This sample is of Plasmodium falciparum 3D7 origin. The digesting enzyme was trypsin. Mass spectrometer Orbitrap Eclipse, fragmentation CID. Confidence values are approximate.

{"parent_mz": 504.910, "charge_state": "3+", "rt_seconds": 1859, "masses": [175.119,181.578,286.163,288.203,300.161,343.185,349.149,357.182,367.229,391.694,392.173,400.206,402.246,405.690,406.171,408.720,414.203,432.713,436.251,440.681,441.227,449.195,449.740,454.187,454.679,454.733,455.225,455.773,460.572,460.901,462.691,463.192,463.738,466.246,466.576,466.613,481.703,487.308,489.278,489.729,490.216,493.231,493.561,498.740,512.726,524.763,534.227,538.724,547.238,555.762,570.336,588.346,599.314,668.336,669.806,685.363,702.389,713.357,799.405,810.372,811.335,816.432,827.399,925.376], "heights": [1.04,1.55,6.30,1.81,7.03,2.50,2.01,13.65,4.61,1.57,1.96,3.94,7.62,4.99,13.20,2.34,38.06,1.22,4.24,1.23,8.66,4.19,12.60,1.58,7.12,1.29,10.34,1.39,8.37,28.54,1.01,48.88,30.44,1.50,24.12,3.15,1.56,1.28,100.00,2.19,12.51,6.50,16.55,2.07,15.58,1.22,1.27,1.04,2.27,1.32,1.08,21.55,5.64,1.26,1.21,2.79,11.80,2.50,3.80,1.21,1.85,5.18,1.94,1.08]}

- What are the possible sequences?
  [+229.1629]-HS[+79.9663]YNNVSNIR 99%

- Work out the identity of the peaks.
  y1 = 175.119, y5-NH3²⁺ = 286.163, y2 = 288.203, b3-H3PO4²⁺ = 300.161, y6-NH3²⁺ = 343.185, b3²⁺ = 349.149, b4-H3PO4²⁺ = 357.182, b1 = 367.229, y7-NH3²⁺ = 400.206, y3 = 402.246, b4²⁺ = 406.171, y7²⁺ = 408.720, b5-H3PO4²⁺ = 414.203, b2-H3PO4 = 436.251, b5-H2O²⁺ = 454.187, b5-NH3²⁺ = 454.679, b5²⁺ = 463.192, b6-H3PO4²⁺ = 463.738, y4 = 489.278, b6²⁺ = 512.726, y9-H3PO4²⁺ = 524.763, b2 = 534.227, b7-H2O²⁺ = 547.238, y5-H2O = 570.336, y5 = 588.346, b3-H3PO4 = 599.314, b9²⁺ = 669.806, y6-NH3 = 685.363, y6 = 702.389, b4-H3PO4 = 713.357, y7-NH3 = 799.405, b4 = 811.335, y7 = 816.432, b5-H3PO4 = 827.399, b5 = 925.376